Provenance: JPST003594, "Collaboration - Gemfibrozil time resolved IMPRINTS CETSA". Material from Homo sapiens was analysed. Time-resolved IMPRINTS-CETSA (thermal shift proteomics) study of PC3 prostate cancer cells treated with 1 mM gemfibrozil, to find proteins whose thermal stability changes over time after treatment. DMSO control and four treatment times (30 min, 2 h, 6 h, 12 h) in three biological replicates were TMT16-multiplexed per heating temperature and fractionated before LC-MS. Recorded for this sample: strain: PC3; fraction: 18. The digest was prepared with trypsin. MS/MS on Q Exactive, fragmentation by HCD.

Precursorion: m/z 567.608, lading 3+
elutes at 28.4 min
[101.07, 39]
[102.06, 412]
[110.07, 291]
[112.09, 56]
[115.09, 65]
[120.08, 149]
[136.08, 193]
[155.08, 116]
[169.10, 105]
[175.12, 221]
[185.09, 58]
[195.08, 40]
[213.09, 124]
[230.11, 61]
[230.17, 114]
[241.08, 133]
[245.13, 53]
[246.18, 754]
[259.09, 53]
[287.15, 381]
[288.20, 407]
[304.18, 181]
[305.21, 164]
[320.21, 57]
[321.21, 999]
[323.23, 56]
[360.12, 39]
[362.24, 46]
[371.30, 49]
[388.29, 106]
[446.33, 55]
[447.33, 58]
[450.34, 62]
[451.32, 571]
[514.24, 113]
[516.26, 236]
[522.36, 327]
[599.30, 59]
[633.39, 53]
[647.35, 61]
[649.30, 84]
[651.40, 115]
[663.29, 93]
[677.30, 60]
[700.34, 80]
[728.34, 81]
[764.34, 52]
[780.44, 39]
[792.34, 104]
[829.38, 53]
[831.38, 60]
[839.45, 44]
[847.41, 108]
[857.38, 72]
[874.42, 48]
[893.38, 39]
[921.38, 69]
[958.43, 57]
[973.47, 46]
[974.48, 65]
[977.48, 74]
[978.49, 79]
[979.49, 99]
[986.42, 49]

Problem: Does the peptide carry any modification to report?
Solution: Yes. The peptide carries the following: oxidation on M5 and a TMTpro tag on K11.

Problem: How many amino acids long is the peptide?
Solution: Residues: 11.

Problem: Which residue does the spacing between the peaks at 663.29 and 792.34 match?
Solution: The gap is 129.05, which matches glutamate (E), residue mass 129.04.

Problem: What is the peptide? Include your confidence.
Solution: FRPDM[Oxidation]EEEEAK[TMTpro] (very strong, 99%)

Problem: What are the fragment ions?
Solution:
E immonium: 102.06
R-NH3 immonium: 112.09
F immonium: 120.08
b2-NH3: 287.15
b2: 304.18
whole tag: 305.21
PDM[Oxidation] internal: 360.12
y1: 451.32
b4: 516.26
y2: 522.36
b5-CH4SO: 599.30
y3-H2O: 633.39
y3: 651.40
b5: 663.29
b6-CH4SO: 728.34
a6: 764.34
y4: 780.44
b6: 792.34
b7-CH4SO: 857.38
a7: 893.38
b7: 921.38
b8-CH4SO: 986.42

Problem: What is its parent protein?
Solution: Proteasome subunit beta type-7 (PSMB7, Q99436), residues 185 to 195.

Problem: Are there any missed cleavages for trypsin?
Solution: No site was missed.

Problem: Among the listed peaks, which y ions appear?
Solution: y1, y2, y3 and y4.

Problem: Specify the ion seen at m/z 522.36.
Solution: Peak at m/z 522.36, assigned y2: the last 2 residues (AK), charge 1+.